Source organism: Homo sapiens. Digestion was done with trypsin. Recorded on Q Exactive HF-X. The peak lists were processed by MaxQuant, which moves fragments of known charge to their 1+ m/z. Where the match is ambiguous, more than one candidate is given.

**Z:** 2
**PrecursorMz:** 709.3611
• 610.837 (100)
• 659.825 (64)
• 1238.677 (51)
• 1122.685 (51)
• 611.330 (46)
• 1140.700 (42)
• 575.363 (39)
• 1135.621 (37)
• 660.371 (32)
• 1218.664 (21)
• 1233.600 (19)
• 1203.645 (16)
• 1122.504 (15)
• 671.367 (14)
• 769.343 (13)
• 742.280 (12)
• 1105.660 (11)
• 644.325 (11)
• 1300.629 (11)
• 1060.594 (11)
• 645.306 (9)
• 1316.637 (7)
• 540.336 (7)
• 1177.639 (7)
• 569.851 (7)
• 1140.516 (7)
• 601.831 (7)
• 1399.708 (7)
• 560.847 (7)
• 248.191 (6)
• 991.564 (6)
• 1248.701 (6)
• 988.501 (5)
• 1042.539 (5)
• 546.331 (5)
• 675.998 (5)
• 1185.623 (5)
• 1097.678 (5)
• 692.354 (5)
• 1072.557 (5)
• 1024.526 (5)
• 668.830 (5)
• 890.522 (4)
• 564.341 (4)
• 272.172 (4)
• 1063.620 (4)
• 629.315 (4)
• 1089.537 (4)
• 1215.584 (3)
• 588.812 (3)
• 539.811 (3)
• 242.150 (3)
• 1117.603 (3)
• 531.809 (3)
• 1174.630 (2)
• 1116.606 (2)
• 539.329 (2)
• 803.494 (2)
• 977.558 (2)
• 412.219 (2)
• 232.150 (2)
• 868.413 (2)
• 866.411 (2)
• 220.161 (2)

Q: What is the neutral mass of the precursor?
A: 1416.708 Da [(m/z − 1.00728) × 2].

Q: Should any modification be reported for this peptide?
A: Yes (a SILAC label on K7, phosphorylation on S11 and a SILAC label on K13).

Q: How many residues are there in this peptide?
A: Length: 13 residues.

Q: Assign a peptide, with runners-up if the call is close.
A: AIGSTSK[Label:2H(4)]PQES[Phospho]PK[Label:2H(4)], probability 98%

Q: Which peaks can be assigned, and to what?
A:
248.191  y2
769.343  y6
988.501  y8
1089.537  y9
1233.600  y11
242.150  b3
671.367  y6-H3PO4
803.494  y7-H3PO4
890.522  y8-H3PO4
991.564  y9-H3PO4
1135.621  y11-H3PO4
1215.584  y11-H2O
1248.701  y12-H3PO4
412.219  b5-H2O
1072.557  b11-H3PO4
660.371  parent-H3PO4++

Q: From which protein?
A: DNA repair protein XRCC1 (XRCC1, P18887), residues 231 to 243.

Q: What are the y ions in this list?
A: y2, y6, y8, y9 and y11.

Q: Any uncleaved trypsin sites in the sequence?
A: The peptide contains none.

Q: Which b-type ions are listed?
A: b3.